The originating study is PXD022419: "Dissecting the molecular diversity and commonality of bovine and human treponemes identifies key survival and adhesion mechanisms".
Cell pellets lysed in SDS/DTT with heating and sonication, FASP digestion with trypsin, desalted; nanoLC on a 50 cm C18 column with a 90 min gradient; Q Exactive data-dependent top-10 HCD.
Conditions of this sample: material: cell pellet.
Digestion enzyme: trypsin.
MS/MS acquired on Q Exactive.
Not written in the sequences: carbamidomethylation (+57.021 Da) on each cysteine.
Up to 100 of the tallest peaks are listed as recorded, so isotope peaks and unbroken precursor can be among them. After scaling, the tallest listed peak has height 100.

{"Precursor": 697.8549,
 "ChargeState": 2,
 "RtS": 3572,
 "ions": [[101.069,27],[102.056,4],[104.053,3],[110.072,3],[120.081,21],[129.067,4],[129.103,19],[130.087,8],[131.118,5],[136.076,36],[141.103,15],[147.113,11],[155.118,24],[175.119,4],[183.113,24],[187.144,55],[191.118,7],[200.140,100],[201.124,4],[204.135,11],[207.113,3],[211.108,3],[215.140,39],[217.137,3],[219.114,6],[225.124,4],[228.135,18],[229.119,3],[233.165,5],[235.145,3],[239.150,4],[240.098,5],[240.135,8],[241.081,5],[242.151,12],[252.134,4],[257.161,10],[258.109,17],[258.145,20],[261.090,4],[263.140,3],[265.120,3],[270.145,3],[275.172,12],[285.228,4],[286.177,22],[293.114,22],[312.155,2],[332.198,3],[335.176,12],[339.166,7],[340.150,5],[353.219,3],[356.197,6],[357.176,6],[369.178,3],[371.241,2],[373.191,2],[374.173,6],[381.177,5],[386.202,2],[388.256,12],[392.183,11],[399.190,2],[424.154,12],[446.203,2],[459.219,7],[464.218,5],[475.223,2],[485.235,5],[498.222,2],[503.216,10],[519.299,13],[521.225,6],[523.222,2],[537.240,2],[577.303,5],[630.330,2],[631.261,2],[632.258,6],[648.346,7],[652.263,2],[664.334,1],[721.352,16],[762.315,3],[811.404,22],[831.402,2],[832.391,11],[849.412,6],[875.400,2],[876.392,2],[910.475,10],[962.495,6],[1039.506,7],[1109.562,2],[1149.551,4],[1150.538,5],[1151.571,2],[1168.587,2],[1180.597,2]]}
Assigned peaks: y_1 = 147.113 | y_2 = 275.172 | y_3 = 388.256 | y_4 = 519.299 | y_5 = 648.346 | y_6 = 811.404 | y_7 = 910.475 | y_8 = 1039.506 | b_2 = 228.135 | b_3 = 356.197 | b_4 = 485.235 | y_1-H2O = 129.103 | y_1-NH3 = 130.087 | y_2-H2O = 257.161 | y_2-NH3 = 258.145 | y_5-H2O = 630.330 | y_9-H2O = 1149.551 | y_9-NH3 = 1150.538 | b_2-NH3 = 211.108 | b_3-NH3 = 339.166 | a_2 = 200.140 | int QEV = 357.176 | int MLQ = 373.191 | int EML = 374.173 | int EVY = 392.183 | int YEM = 424.154 | int EVYE = 521.225 | int VYEM = 523.222 | int YEML = 537.240 | imm. E = 102.056 | imm. M = 104.053 | imm. Y = 136.076
Proposed peptides:
1. NIQEVYEMLQK (0.99)
Modified residues: none
Elemental formula: C61H99N15O20S
Calculated mass: 1393.6912 Da
Backbone bonds with an ion: 9 of 10
Looks chimeric with: TLAFIQGSLEMGK, charge 2, m/z 697.87; its peaks: y_2 = 204.135 | b_2 = 215.140 | b_3 = 286.177 | y_3 = 335.176 | y_4 = 464.218 | y_5 = 577.303 | y_6 = 664.334 | y_7 = 721.352 | y_8 = 849.412 | y_9 = 962.495 | y_10 = 1109.562